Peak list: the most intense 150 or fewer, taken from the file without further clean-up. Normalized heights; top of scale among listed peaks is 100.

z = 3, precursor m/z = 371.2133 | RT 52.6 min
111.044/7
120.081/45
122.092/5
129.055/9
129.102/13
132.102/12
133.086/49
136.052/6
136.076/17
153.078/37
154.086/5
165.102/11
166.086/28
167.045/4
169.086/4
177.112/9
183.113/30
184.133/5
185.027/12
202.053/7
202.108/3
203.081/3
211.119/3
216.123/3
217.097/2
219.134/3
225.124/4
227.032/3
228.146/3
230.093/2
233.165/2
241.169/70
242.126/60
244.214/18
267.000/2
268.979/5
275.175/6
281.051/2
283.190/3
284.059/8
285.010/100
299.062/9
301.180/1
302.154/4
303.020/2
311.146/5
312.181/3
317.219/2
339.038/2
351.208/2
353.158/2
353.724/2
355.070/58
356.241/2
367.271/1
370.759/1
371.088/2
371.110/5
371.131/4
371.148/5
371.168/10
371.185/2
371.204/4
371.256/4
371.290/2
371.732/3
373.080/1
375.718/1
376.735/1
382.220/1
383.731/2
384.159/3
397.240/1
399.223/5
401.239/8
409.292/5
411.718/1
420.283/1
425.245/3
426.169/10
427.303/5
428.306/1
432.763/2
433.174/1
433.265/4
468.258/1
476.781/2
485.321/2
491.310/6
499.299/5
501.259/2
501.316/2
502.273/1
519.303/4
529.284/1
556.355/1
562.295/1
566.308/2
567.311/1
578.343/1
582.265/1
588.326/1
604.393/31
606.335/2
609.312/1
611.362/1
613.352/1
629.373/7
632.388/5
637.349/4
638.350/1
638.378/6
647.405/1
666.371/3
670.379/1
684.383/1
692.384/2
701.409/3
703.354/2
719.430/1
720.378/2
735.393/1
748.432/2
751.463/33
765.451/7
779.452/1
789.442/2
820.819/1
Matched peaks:
132.102 y1 +L
219.134 y2 +S
228.146 b2 +AR
356.241 b3 +K
519.303 b4 +Y
632.388 b5 +I
779.452 b6 +F
211.119 b2-NH3
502.273 b4-NH3
491.310 a4
604.393 a5
751.463 a6
120.081 imm F
136.076 imm Y
Ranking:
  ARKYIFNSL (90%)
Calculated mass: 1110.6186 Da
Precursor error: -0.5 ppm
Share of listed intensity explained: 17%
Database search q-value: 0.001
From protein: Homeodomain-interacting protein kinase 3 (HIPK3, Q9H422)
Observed mass: 1110.618 Da

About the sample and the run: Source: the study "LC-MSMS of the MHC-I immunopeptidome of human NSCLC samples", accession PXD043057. Taxon: Homo sapiens. Experimental condition: material: lung tumor tissue; clinical group: non-small cell lung carcinoma; extract: MHC class I immunoprecipitation (W6/32), eluted peptides. Keep in mind that nobody digested this sample with a protease before measuring it. What were the spectra measured on? orbitrap.